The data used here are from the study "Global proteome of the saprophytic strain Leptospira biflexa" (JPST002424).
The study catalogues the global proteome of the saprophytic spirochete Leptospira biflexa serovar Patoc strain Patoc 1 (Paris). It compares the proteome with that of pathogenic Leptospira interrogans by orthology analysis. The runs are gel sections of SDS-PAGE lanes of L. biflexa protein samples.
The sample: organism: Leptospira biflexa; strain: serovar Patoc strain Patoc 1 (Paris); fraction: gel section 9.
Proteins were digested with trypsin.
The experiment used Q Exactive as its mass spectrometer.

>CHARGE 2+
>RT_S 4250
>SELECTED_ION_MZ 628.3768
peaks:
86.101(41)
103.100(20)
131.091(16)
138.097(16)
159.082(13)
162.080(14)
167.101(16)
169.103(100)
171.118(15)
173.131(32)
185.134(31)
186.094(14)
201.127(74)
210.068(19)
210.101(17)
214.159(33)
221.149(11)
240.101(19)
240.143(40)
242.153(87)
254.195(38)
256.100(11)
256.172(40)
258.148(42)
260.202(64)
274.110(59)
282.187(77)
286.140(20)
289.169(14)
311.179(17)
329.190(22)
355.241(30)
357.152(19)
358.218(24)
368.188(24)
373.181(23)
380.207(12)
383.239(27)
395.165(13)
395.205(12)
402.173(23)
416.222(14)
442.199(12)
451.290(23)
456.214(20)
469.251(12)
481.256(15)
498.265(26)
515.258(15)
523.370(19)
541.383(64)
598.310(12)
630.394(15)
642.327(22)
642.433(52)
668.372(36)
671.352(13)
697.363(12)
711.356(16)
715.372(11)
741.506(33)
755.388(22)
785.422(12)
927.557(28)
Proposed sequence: AGLSGEVTPAILK, 99%
Elemental formula: C56H98N14O18 | Calculated mass: 1254.7184 Da | Intensity explained: 44% | Bonds covered: 6 of 12 | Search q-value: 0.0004 | Order not shown by the fragments: A1-L3, G5-E6, P9-I11, L12-K13
Matched peaks: {"Imm-L/I": 86.10, "a3": 214.16, "int GLS-H2O": 240.14, "b3": 242.15, "int SGE-H2O": 256.10, "int GLS": 258.15, "y2": 260.20, "int SGE": 274.11, "int PAI": 282.19, "b4-H2O": 311.18, "b4": 329.19, "int SGEV": 373.18, "int TPAI": 383.24, "b6": 515.26, "y5": 541.38, "y6": 642.43, "b8-H2O": 697.36, "b8": 715.37, "y7": 741.51, "y9": 927.56}